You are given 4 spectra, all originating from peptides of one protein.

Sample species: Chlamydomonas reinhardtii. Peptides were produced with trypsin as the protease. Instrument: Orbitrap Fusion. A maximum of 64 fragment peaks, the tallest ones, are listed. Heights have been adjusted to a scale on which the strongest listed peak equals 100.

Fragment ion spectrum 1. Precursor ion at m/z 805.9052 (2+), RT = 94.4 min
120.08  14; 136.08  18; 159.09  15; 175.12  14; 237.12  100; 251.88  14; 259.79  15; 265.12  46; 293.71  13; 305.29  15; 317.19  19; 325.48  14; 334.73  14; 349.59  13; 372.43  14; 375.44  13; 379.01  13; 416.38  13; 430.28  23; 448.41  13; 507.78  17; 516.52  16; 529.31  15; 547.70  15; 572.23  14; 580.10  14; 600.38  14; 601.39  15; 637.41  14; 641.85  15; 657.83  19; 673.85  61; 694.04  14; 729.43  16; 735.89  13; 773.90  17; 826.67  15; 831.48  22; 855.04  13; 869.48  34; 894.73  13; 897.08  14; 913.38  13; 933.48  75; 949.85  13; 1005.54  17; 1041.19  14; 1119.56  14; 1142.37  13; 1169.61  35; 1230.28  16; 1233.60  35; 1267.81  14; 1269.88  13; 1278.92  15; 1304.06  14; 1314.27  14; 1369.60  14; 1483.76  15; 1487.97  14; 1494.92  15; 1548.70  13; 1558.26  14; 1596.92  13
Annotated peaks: {"175.12": "y1 +R", "317.19": "y3 +AA", "430.28": "y4 +I", "600.38": "y6 +GI", "729.43": "y7 +E", "933.48": "y9 +GM(+15.99)", "1119.56": "y10 +W", "1233.60": "y12 +GG", "673.85": "y13(2+) +L", "265.12": "b2 +TY", "869.48": "y9-CH4SO", "1169.61": "y12-CH4SO", "641.85": "y13-CH4SO(2+)", "237.12": "a2", "773.90": "precursor-CH4SO(2+)", "136.08": "immonium Y", "159.09": "immonium W"}
Best candidate: TYLGGWGM(+15.99)EGIIAAR
ID confidence: near certain, 99%

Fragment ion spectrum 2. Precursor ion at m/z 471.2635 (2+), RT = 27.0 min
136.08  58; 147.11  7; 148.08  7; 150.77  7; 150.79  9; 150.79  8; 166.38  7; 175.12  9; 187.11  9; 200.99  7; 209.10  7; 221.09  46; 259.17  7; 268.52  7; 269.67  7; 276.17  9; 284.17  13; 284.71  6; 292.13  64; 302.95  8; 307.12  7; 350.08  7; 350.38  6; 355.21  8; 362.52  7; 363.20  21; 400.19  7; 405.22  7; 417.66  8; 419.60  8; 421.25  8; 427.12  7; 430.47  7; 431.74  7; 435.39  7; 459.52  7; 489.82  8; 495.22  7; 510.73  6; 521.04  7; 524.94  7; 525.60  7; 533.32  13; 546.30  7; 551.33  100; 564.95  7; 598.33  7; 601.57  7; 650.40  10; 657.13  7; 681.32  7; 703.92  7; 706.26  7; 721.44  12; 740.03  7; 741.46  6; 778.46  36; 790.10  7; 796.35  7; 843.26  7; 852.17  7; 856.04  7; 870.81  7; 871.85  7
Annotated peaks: {"147.11": "y1 +K", "284.17": "y2 +H", "355.21": "y3 +A", "551.33": "y5 +PV", "276.17": "y5(2+)", "650.40": "y6 +V", "721.44": "y7 +A", "778.46": "y8 +G", "221.09": "b2 +YG", "292.13": "b3 +A", "209.10": "int. AH", "405.22": "int. PVAH", "136.08": "immonium Y"}
Best candidate: YGAVPVAHK
ID confidence: near certain, 99%

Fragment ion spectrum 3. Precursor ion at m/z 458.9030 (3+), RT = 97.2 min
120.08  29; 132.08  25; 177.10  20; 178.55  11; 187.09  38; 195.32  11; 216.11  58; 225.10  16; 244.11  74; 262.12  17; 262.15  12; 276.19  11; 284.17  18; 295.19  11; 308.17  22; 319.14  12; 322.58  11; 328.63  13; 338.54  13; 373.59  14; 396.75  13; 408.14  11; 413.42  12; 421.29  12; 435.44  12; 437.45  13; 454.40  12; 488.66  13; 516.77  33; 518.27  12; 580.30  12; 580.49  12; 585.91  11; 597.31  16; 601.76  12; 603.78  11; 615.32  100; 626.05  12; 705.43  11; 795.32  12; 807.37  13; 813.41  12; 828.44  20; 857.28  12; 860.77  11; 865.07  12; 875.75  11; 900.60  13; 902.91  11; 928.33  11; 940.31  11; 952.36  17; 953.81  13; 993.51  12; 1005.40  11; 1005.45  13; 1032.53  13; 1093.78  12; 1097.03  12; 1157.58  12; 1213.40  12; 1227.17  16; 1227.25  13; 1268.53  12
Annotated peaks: {"284.17": "y2 +HK", "518.27": "y4 +FS", "615.32": "y5 +P", "308.17": "y5(2+)", "828.44": "y7 +NV", "1032.53": "y9 +GF", "516.77": "y9(2+)", "244.11": "b2 +GW", "177.10": "y3-H2O(2+)", "597.31": "y5-H2O", "216.11": "a2", "319.14": "int. GFN", "120.08": "immonium F"}
Best candidate: GWVGFNVPFSHK
ID confidence: near certain, 99%

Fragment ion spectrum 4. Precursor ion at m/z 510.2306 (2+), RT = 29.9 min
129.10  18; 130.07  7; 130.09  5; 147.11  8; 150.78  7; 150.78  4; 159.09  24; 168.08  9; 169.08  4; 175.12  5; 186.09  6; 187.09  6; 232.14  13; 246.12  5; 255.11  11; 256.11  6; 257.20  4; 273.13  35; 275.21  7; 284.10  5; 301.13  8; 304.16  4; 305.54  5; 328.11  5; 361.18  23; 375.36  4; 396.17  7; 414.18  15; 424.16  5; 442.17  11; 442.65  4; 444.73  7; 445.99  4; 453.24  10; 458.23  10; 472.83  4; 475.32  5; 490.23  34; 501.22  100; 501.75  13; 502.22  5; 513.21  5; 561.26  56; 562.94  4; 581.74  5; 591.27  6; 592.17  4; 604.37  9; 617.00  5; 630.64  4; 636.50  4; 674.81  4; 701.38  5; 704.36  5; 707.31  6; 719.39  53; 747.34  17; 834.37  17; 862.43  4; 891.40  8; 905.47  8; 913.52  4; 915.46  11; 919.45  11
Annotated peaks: {"175.12": "y1 +R", "232.14": "y2 +G", "361.18": "y3 +E", "490.23": "y4 +E", "561.26": "y5 +A", "747.34": "y6 +W", "834.37": "y7 +S", "891.40": "y8 +G", "186.09": "b2 +QG", "168.08": "b2-H2O", "255.11": "b3-H2O", "442.17": "b4-NH3", "513.21": "b5-NH3", "501.22": "precursor-H2O(2+)", "159.09": "immonium W"}
Best candidate: QGSWAEEGR
ID confidence: near certain, 99%

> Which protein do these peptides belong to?
Starch synthase catalytic domain-containing protein (CHLRE_04g215150v5, A0A2K3DTR9).

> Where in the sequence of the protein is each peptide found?
QGSWAEEGR (290-298), TYLGGWGMEGIIAAR (326-340), GWVGFNVPFSHK (468-479), YGAVPVAHK (506-514).

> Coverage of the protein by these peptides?
In residues: 45 of 599, or 8%.